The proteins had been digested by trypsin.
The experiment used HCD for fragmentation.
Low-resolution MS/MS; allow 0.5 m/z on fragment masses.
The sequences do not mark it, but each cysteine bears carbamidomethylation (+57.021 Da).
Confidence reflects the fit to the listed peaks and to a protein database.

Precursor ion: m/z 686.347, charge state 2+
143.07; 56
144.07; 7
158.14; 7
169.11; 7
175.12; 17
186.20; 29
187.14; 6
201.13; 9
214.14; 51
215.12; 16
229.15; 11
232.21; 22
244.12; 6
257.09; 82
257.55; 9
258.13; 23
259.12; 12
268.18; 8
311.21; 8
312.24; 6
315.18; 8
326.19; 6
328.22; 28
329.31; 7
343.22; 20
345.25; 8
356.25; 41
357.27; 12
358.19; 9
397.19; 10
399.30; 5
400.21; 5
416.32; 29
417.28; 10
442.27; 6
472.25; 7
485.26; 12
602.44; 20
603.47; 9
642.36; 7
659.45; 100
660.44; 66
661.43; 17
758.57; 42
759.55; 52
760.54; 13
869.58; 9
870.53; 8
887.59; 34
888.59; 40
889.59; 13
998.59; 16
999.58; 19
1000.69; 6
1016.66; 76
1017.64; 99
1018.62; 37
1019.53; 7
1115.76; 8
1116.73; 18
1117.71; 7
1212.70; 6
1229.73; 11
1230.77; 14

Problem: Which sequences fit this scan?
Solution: [+43.0058]-VNVEEVGGEALGR
Certainty: highly likely
Alternatives: none close

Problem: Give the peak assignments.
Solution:
143.07: b1
158.14: y1-NH3
175.12: y1
214.14: y2-H2O
229.15: a2
232.21: y2
257.09: b2
328.22: a3 or y3-NH3
345.25: y3
356.25: b3
357.27: b3 isotope
399.30: y4-NH3
416.32: y4
417.28: y4 isotope
485.26: b4
602.44: y6
603.47: y6 isotope
642.36: y7-NH3
659.45: y7
758.57: y8
869.58: y9-H2O
887.59: y9
998.59: y10-H2O
999.58: y10-NH3 or a10
1016.66: y10
1115.76: y11
1212.70: y12-NH3
1229.73: y12

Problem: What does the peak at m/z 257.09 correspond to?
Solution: That's b2 at m/z 257.09, in other words the first 2 residues (VN), charge 1+.

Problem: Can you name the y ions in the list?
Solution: y1, y2, y3, y4, y6, y7, y8, y9, y10, y11 and y12.

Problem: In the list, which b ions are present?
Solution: b1, b2, b3 and b4.